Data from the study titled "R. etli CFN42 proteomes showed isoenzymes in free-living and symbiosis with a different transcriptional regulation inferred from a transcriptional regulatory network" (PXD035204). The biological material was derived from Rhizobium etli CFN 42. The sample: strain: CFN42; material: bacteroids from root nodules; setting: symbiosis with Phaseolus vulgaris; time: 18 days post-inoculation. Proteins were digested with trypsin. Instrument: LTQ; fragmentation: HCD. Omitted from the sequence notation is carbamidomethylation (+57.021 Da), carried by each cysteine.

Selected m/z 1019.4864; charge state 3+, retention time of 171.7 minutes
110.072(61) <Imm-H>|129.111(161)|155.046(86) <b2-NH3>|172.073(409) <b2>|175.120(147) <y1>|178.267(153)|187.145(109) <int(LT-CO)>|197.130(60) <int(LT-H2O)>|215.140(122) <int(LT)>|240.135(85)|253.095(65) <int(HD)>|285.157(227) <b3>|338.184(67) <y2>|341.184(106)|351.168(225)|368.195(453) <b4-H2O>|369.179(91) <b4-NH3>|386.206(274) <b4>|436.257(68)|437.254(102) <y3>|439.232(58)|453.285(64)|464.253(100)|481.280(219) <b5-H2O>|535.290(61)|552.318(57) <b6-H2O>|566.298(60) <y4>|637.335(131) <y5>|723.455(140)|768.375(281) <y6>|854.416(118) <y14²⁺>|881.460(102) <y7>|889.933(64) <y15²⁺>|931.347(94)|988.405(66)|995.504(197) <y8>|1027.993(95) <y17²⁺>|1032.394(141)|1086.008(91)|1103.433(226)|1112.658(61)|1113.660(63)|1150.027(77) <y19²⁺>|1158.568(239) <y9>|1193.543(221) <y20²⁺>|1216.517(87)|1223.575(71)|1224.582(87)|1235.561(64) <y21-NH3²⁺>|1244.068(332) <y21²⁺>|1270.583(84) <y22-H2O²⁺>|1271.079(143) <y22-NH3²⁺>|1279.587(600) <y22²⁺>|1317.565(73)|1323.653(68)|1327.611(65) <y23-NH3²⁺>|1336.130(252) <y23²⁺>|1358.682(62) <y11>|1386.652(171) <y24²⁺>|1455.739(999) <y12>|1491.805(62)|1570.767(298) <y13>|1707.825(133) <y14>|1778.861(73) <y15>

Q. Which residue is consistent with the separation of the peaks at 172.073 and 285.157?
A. Subtraction gives 113.084, which matches the residue mass of leucine or isoleucine (L/I) (113.084).

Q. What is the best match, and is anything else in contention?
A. GNLTIATSEDFEAHDPSLYNIMAEVYR
Probability correct: 99%

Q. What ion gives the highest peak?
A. m/z 1455.739 is due to y12, that is, the last 12 residues (PSLYNIMAEVYR), charge 1+.

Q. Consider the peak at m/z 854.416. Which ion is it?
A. m/z 854.416 corresponds to y14²⁺, i.e. the last 14 residues (HDPSLYNIMAEVYR), charge 2+.

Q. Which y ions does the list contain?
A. y1, y2, y3, y4, y5, y6, y7, y8, y9, y11, y12, y13, y14, y15, y17, y19, y20, y21, y22, y23 and y24.